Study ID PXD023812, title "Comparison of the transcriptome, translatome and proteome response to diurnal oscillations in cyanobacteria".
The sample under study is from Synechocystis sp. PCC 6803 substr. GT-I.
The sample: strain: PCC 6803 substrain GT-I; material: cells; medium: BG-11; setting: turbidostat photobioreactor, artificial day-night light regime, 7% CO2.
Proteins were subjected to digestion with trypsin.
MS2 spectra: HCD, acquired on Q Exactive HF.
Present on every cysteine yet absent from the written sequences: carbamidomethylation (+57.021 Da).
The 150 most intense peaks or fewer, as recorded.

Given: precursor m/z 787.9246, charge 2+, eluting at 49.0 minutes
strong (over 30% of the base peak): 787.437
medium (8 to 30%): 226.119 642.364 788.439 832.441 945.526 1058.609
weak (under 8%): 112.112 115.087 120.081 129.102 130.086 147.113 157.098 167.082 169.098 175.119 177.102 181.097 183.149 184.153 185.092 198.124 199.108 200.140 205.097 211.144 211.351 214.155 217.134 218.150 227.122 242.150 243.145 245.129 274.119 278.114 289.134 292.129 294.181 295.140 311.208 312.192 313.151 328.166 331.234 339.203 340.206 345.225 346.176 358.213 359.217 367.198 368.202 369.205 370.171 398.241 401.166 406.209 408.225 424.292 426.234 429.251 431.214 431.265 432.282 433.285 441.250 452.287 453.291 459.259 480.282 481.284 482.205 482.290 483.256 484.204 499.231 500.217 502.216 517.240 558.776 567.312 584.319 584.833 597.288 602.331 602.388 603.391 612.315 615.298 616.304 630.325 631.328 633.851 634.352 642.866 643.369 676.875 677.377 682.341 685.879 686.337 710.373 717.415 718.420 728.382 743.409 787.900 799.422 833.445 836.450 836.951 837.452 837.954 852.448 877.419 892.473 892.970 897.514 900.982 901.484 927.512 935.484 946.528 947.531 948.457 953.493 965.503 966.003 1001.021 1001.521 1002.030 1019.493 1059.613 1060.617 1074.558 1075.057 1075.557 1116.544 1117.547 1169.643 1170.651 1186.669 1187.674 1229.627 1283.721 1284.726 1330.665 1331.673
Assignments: 147.113 y1 +K, 218.150 y2 +A, 331.234 y3 +I, 432.282 y4 +T, 602.388 y6 +GI, 717.415 y7 +D, 832.441 y8 +N[Deamidated], 945.526 y9 +I, 1058.609 y10 +I, 1186.669 y11 +Q, 1283.721 y12 +P, 642.364 y12²⁺, 685.879 y13²⁺ +S, 205.097 b2 +FG, 292.129 b3 +S, 517.240 b5 +PQ, 630.325 b6 +I, 743.409 b7 +I, 129.102 y1-H2O, 130.086 y1-NH3, 200.140 y2-H2O, 927.512 y9-H2O, 1169.643 y11-NH3, 584.833 y11-H2O²⁺, 633.851 y12-NH3²⁺, 676.875 y13-H2O²⁺, 274.119 b3-H2O, 499.231 b5-H2O, 500.217 b5-NH3, 612.315 b6-H2O, 177.102 a2, 602.331 a6, 157.098 SP-CO internal, 167.082 SP-H2O internal, 185.092 SP internal, 198.124 PQ-CO internal, 214.155 QI-CO internal, 226.119 PQ internal, 242.150 QI internal, 295.140 SPQ-H2O internal, 313.151 SPQ internal, 339.203 PQI internal, 370.171 GSPQ internal, 401.166 IN[Deamidated]DG internal, 426.234 SPQI internal, 452.287 PQII internal, 567.312 PQIIN[Deamidated] internal, 682.341 PQIIN[Deamidated]D internal, 120.081 imm. F, 227.122 PQ internal 13C, 340.206 PQI internal 13C, 433.285 y4 13C, 453.291 PQII internal 13C, 603.391 y6 13C, 631.328 b6 13C, 634.352 y12-NH3²⁺ 13C, 642.866 y12²⁺ 13C, 643.369 y12²⁺ 13C2, 677.377 y13-H2O²⁺ 13C, 718.420 y7 13C, 833.445 y8 13C, 946.528 y9 13C, 947.531 y9 13C2, 1059.613 y10 13C, 1060.617 y10 13C2, 1170.651 y11-NH3 13C, 1187.674 y11 13C, 1284.726 y12 13C
Leading candidate: FGSPQIIN[Deamidated]DGITIAK
How sure: very strong, 99%
Chemical formula: C71H115N17O23
Mass error: -0.3 ppm
Matched intensity: 46%
Protein match: Chaperonin GroEL 1 (groEL1, Q05972)
Position in protein: 43-57
Order taken from the database: F1-G2, G10-I11